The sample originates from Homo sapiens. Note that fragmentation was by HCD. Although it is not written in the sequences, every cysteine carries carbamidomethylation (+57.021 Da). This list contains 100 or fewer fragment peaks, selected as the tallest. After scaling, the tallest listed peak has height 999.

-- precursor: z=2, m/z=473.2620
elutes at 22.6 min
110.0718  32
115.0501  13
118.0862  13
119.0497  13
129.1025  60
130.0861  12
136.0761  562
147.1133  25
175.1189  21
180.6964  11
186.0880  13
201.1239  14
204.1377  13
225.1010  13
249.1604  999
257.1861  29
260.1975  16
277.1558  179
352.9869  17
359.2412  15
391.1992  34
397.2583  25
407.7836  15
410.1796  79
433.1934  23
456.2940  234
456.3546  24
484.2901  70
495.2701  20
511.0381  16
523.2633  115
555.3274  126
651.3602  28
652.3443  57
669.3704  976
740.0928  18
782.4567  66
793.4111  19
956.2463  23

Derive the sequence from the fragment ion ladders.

The precursor at m/z 473.2620 with charge 2+ has a neutral mass of 944.509 Da.

The y series goes from the C-terminus, and its starting value is water plus a proton (19.018):
y1 147.1133: +128.0955 = K
y2 260.1975: +113.0842 = L/I
y3 397.2583: +137.0608 = H
y4 484.2901: +87.0318 = S
y5 555.3274: +71.0373 = A
y6 669.3704: +114.0430 = N
y7 782.4567: +113.0863 = L/I
From the end of the y ladder to the whole peptide (MH+): 163.06 = Y

b series read N-terminus first; origin at a proton (1.007):
b2 277.1558: +276.1485 = a gap, perhaps L/I + Y
b3 391.1992: +114.0434 = N

Matched to YINASHIK, 944.508 Da calc. The ladders do not distinguish L from I.

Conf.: 0.99
Labelled peaks: y(1) = 147.1133 | y(2) = 260.1975 | y(3) = 397.2583 | y(4) = 484.2901 | y(5) = 555.3274 | y(6) = 669.3704 | y(7) = 782.4567 | b(2) = 277.1558 | b(3) = 391.1992 | y(1)-H2O = 129.1025 | y(1)-NH3 = 130.0861 | y(6)-H2O = 651.3602 | y(6)-NH3 = 652.3443 | a(2) = 249.1604 | internal-NA = 186.0880 | internal-SH = 225.1010 | internal-NASH = 410.1796 | Imm-H = 110.0718 | Imm-Y = 136.0761